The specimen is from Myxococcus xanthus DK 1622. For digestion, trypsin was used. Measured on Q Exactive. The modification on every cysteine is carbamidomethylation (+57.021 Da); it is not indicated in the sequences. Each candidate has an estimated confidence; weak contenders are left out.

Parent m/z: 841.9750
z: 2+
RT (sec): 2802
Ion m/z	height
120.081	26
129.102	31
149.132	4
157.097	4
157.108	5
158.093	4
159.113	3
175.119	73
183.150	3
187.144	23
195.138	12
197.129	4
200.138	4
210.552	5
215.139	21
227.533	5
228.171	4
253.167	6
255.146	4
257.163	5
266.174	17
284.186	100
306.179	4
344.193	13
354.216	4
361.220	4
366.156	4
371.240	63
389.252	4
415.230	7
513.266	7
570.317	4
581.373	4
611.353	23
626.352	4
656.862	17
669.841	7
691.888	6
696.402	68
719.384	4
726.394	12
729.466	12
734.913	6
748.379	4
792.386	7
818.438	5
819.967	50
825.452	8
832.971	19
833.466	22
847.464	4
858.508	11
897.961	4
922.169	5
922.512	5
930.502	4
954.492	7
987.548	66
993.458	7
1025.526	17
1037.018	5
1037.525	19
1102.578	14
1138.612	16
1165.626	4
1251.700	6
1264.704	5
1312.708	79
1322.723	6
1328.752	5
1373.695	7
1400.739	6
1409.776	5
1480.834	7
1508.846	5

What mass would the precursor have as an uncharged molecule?
Take the m/z, subtract 1.00728, multiply what remains by 2, and you get 1681.935 Da.

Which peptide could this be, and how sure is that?
  TLRPLDEEAILASVR (prob. 0.99)

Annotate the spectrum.
y1-H2O = 157.108, y1-NH3 = 158.093, y1 = 175.119, a2 = 187.144, b2-H2O = 197.129, b2 = 215.139, y2-NH3 = 257.163, y3-NH3 = 344.193, b3-NH3 = 354.216, y3 = 361.220, b3 = 371.240, y4-NH3 = 415.230, b9^2 = 513.266, b5 = 581.373, b11^2 = 626.352, y12^2 = 656.862, b6 = 696.402, y13-NH3^2 = 726.394, y7 = 729.466, y13^2 = 734.913, b7 = 825.452, prec-H2O^2 = 832.971, prec-NH3^2 = 833.466, y8 = 858.508, b8 = 954.492, y9 = 987.548, b9 = 1025.526, y10 = 1102.578, b10 = 1138.612, b11 = 1251.700, y12 = 1312.708, b12 = 1322.723, b13 = 1409.776, a14 = 1480.834, b14 = 1508.846